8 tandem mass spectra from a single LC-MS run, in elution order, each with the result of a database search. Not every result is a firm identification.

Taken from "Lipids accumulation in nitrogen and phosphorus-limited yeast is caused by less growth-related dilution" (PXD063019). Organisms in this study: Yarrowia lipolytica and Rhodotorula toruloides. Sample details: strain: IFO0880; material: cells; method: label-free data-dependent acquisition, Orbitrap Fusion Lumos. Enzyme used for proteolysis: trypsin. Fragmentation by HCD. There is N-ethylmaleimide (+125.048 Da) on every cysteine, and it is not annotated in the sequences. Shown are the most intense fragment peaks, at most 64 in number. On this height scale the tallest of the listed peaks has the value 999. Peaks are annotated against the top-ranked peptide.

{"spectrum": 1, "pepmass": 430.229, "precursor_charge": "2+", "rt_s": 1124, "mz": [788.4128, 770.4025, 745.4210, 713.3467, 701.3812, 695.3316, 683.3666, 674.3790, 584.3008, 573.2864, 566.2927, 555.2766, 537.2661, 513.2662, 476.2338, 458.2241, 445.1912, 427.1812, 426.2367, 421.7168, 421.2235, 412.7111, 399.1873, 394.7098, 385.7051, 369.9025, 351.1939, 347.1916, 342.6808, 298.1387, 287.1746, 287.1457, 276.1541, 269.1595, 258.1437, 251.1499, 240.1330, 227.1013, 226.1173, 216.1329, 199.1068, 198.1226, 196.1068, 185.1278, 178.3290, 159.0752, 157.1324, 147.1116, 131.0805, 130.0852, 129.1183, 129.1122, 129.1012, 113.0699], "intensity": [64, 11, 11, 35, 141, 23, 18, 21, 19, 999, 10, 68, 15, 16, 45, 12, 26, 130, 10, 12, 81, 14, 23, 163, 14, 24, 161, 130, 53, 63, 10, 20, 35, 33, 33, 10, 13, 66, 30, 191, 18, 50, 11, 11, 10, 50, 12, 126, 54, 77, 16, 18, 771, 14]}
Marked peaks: 129.1012 is y1-H2O, 130.0852 is y1-NH3, 131.0805 is a2, 147.1116 is y1, 159.0752 is b2, 198.1226 is SK-H2O internal, 199.1068 is PE-CO internal, 216.1329 is SK internal, 227.1013 is PE internal, 258.1437 is y2-H2O, 269.1595 is b3-H2O, 276.1541 is y2, 287.1457 is y5^2, 287.1746 is b3, 298.1387 is PEA internal, 342.6808 is y6-NH3^2, 347.1916 is y3, 351.1939 is y6^2, 385.7051 is y7-H2O^2, 394.7098 is y7^2, 421.2235 is parent-H2O^2, 421.7168 is parent-NH3^2, 426.2367 is KPEA internal, 427.1812 is PEAE internal, 458.2241 is y4-H2O, 476.2338 is y4, 513.2662 is b5, 555.2766 is y5-H2O, 566.2927 is b6-H2O, 573.2864 is y5, 584.3008 is b6, 683.3666 is y6-H2O, 695.3316 is b7-H2O, 701.3812 is y6, 713.3467 is b7, 770.4025 is y7-H2O, 788.4128 is y7
Suggested sequence: ASKPEAEK, probability 99%
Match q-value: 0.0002
Cleavage: one end was not made by the enzyme

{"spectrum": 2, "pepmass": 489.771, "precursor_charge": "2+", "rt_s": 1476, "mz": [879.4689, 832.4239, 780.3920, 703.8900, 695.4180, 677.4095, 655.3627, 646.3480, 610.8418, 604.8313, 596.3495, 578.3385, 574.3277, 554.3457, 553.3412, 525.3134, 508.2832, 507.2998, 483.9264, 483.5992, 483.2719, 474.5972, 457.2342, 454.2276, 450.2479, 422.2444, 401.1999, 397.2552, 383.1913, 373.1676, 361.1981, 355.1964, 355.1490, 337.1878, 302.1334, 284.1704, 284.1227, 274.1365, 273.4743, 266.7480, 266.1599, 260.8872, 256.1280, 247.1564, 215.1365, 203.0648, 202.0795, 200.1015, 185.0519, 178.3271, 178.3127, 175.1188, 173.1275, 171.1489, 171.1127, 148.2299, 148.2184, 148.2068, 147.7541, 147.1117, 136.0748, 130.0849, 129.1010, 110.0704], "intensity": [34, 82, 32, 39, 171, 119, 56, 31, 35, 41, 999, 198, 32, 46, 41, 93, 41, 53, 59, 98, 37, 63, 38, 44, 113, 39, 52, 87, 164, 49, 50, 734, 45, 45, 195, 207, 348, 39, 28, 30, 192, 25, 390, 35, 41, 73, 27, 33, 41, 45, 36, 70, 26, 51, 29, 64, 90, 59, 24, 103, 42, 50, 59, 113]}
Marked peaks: no assignments
Suggested sequence: unidentified

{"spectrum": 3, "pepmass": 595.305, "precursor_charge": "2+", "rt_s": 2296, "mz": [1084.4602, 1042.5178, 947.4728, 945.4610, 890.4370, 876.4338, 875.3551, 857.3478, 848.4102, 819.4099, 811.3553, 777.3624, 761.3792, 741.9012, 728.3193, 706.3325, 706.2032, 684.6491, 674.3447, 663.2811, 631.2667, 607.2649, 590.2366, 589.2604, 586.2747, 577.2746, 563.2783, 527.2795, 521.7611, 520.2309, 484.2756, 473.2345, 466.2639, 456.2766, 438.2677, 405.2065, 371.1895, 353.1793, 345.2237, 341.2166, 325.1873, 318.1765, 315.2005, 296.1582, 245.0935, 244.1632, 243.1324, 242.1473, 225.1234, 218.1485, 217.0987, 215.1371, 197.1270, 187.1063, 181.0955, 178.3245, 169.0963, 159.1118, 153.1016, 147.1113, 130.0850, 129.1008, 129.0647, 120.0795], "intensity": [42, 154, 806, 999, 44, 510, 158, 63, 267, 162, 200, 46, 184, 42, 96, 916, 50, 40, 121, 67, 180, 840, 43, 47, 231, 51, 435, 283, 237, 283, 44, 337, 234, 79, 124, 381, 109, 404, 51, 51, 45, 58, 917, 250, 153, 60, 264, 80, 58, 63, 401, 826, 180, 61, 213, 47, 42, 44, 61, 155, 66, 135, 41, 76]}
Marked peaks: 129.0647 is AG internal, 129.1008 is y1-H2O, 130.0850 is y1-NH3, 147.1113 is y1, 159.1118 is VS-CO internal, 169.0963 is VS-H2O internal, 187.1063 is VS internal, 215.1371 is a2, 225.1234 is b2-H2O, 242.1473 is IAG internal, 243.1324 is b2, 296.1582 is b3-H2O, 318.1765 is y3, 341.2166 is AGLV internal, 353.1793 is b4-H2O, 371.1895 is b4, 405.2065 is y4, 456.2766 is a5, 466.2639 is b5-H2O, 484.2756 is b5, 520.2309 is y5, 589.2604 is y6-H2O, 590.2366 is y6-NH3, 607.2649 is y6, 706.3325 is y7, 819.4099 is y8, 876.4338 is y9, 947.4728 is y10
Suggested sequence: EIAGLVSN[Deamidated]SGNK, probability 98%
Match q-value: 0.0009

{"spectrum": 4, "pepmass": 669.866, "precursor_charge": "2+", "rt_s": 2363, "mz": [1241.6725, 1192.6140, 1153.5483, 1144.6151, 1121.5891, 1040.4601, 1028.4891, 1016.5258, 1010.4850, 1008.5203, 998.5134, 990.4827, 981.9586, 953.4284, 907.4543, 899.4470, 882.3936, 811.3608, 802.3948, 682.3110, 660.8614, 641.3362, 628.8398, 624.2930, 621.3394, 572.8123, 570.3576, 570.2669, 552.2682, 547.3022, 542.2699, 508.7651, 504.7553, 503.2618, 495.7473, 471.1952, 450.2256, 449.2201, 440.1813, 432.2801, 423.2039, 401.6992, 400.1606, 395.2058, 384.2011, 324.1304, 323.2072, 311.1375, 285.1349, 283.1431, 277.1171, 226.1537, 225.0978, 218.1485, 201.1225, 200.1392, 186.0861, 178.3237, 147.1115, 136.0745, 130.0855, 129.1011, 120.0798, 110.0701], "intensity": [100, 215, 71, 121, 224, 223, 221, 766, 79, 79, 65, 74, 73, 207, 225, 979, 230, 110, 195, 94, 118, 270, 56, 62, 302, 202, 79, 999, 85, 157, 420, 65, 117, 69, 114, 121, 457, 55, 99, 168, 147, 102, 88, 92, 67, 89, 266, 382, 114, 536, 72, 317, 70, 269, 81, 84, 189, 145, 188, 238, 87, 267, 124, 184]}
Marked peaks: 129.1011 is y1-H2O, 130.0855 is y1-NH3, 147.1115 is y1, 200.1392 is y2-H2O, 201.1225 is y2-NH3, 218.1485 is y2, 323.2072 is b3, 432.2801 is y4, 495.7473 is b10-H2O^2, 504.7553 is b10^2, 508.7651 is y10^2, 547.3022 is y5, 572.8123 is y11^2, 621.3394 is y12^2, 660.8614 is parent-H2O^2, 907.4543 is b9, 990.4827 is b10-H2O, 998.5134 is y10-H2O, 1016.5258 is y10, 1121.5891 is b11, 1144.6151 is y11, 1192.6140 is b12, 1241.6725 is y12
Suggested sequence: PPKPGSVEDTIAK, probability 99%
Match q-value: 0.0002
Cleavage: one end was not made by the enzyme

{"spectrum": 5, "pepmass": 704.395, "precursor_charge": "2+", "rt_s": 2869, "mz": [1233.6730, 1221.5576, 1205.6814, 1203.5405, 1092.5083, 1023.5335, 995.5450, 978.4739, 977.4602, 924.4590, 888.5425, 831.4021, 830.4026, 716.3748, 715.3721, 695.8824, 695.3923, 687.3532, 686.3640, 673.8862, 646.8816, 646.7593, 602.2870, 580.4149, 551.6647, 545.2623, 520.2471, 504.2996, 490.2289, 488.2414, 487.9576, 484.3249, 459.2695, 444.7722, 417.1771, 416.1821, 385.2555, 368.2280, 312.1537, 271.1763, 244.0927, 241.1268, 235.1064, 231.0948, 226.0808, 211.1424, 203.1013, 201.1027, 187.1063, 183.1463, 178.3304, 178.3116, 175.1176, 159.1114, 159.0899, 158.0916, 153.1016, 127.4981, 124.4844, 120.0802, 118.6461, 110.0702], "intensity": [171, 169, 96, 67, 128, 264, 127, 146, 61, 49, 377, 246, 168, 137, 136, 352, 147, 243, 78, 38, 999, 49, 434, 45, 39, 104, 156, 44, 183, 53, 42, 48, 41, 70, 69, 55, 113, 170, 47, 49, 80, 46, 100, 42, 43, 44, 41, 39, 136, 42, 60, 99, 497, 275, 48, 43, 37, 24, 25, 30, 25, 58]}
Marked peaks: 110.0702 is Imm-H, 120.0802 is Imm-F, 158.0916 is y1-NH3, 175.1176 is y1, 211.1424 is PL internal, 235.1064 is a2, 271.1763 is y2-NH3, 368.2280 is y3-NH3, 385.2555 is y3, 444.7722 is y8^2, 484.3249 is y4, 520.2471 is b4, 646.8816 is y11^2, 695.3923 is parent-H2O^2, 695.8824 is parent-NH3^2, 888.5425 is y8, 924.4590 is b8, 995.5450 is a9, 1023.5335 is b9, 1205.6814 is a11, 1233.6730 is b11
Suggested sequence: DFTRPGHLVPLR, probability 75%

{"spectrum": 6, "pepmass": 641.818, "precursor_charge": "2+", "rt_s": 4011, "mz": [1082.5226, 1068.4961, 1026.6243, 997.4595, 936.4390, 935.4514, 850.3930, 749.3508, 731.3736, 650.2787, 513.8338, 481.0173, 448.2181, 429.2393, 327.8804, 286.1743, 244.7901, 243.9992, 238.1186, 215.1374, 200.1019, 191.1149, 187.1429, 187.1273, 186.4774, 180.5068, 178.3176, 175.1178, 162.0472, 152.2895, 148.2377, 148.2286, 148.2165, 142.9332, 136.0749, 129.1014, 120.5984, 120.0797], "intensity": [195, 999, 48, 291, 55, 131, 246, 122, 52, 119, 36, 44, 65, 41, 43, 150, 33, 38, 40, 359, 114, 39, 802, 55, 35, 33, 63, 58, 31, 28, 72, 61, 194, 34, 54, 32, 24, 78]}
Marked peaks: 120.0797 is Imm-F, 129.1014 is y1-H2O, 187.1429 is a2, 215.1374 is b2, 286.1743 is b3, 448.2181 is y3, 650.2787 is y5, 749.3508 is y6, 850.3930 is y7, 997.4595 is y8, 1068.4961 is y9
Suggested sequence: TIAFTVSDWDK, probability 99%
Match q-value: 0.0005
Cleavage: one end was not made by the enzyme

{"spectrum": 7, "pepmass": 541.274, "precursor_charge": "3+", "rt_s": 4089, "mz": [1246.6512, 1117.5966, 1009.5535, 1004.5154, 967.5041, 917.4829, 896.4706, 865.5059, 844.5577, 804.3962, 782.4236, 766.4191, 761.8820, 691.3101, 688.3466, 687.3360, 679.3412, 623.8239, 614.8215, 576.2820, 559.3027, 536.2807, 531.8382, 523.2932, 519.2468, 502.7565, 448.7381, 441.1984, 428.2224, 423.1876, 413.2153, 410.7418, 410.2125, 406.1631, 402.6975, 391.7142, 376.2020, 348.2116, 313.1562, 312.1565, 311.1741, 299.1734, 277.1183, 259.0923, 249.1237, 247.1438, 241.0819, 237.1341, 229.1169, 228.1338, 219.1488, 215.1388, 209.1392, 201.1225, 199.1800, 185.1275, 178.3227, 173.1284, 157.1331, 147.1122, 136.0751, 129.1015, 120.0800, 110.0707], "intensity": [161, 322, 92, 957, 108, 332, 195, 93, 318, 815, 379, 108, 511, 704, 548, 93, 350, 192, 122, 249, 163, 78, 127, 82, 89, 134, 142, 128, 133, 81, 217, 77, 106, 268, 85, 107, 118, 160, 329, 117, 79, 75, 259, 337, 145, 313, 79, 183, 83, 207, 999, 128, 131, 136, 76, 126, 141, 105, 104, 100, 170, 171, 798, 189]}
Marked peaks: 110.0707 is Imm-H, 120.0800 is Imm-F, 136.0751 is Imm-Y, 147.1122 is y1, 219.1488 is a2, 241.0819 is EE-H2O internal, 247.1438 is b2, 249.1237 is FE-CO internal, 259.0923 is EE internal, 277.1183 is FE internal, 402.6975 is y6^2, 406.1631 is FEE internal, 413.2153 is y3, 502.7565 is y8^2, 519.2468 is FEEI internal, 559.3027 is y9^2, 576.2820 is y4, 614.8215 is y10-H2O^2, 623.8239 is y10^2, 679.3412 is y11-H2O^2, 687.3360 is b6-H2O, 688.3466 is y11^2, 691.3101 is y5, 761.8820 is y12^2, 804.3962 is y6, 917.4829 is y7, 1004.5154 is y8, 1117.5966 is y9, 1246.6512 is y10
Suggested sequence: VFEEISLLDYHEK, probability 99%
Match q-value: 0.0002
Cleavage: one end was not made by the enzyme

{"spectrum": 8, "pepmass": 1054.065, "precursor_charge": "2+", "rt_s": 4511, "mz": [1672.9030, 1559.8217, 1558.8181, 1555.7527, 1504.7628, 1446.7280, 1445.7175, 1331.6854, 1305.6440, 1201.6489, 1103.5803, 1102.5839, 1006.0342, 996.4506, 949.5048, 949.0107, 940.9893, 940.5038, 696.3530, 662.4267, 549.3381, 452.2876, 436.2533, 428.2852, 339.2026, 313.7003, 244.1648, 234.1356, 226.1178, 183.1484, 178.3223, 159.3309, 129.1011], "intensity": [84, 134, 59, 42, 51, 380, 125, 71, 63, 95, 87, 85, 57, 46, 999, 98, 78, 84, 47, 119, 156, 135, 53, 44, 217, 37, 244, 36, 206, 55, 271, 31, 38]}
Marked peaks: 129.1011 is y1-H2O, 183.1484 is a2, 244.1648 is y2, 339.2026 is LPQ internal, 428.2852 is y4, 436.2533 is b4, 452.2876 is LPQL internal, 549.3381 is b5, 662.4267 is b6, 940.5038 is y18-NH3^2, 949.0107 is y18^2, 1102.5839 is y11, 1103.5803 is y11+i, 1201.6489 is y12, 1445.7175 is y14, 1446.7280 is b14-NH3, 1558.8181 is y15
Suggested sequence: PLPQLLDEVAAQTSTDALPK, probability 90%
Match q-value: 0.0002